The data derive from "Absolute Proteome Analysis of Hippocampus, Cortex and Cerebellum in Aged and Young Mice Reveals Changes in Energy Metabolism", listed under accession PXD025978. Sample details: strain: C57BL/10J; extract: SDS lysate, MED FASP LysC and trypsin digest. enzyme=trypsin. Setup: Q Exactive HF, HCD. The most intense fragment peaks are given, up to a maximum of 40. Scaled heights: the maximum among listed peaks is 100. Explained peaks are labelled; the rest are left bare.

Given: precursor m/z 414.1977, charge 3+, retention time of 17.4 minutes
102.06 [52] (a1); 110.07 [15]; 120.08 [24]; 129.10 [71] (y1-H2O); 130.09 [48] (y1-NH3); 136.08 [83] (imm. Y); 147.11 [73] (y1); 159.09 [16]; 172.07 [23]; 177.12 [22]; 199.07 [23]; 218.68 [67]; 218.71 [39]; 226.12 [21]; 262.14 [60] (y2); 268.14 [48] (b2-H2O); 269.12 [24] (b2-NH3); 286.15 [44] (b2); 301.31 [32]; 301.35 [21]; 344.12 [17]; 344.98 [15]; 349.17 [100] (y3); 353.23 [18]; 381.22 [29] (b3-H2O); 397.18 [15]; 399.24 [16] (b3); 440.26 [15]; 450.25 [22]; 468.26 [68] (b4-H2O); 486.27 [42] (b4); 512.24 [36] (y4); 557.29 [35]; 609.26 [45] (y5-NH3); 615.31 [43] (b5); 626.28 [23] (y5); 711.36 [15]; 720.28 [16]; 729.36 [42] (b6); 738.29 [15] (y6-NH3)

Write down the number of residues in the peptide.
10 amino acid residues.

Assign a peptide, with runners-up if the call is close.
ERISENYSDK
How sure: 0.99

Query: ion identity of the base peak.
The ion y3 accounts for m/z 349.17: the last 3 residues (SDK), charge 1+.